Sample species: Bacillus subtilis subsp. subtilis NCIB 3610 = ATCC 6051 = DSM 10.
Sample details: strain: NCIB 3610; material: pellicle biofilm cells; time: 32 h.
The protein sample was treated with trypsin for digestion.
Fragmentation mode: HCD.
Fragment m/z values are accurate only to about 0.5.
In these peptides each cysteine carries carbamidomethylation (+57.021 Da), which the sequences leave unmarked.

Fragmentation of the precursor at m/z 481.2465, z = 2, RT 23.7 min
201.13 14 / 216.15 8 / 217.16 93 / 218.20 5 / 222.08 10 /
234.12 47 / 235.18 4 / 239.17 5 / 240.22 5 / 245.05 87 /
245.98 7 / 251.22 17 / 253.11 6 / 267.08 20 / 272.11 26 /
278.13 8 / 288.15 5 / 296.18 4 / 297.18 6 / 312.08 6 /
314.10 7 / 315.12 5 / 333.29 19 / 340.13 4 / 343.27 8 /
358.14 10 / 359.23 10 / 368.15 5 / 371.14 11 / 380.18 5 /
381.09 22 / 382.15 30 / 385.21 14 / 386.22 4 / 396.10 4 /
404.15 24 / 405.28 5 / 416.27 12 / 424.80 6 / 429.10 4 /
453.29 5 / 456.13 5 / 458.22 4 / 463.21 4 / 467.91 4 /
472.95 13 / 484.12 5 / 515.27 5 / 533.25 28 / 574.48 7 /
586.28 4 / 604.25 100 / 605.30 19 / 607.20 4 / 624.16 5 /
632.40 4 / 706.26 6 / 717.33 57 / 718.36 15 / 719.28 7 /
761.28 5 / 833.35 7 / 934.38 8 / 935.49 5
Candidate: DEIAEAVSK (prob. 99%)
Modified residues: none | Elemental formula: C40H68N10O17 | Calculated mass: 960.4764 Da | Error: +2.1 ppm | Protein match: Acetylornithine aminotransferase (argD, P36839) | Residues: 364-372 | Taxon: Bacillus subtilis | Measured neutral mass: 960.478 Da | Order not fixed by the main ion series: D1-E2, S8-K9
Peak labels: 234.12 y2; 333.29 y3; 404.15 y4; 533.25 y5; 267.08 y5++; 604.25 y6; 717.33 y7; 245.05 b2; 358.14 b3; 429.10 b4; 216.15 y2-H2O; 515.27 y5-H2O; 586.28 y6-H2O; 340.13 b3-H2O; 217.16 a2; 405.28 y4 M+1; 605.30 y6 M+1; 718.36 y7 M+1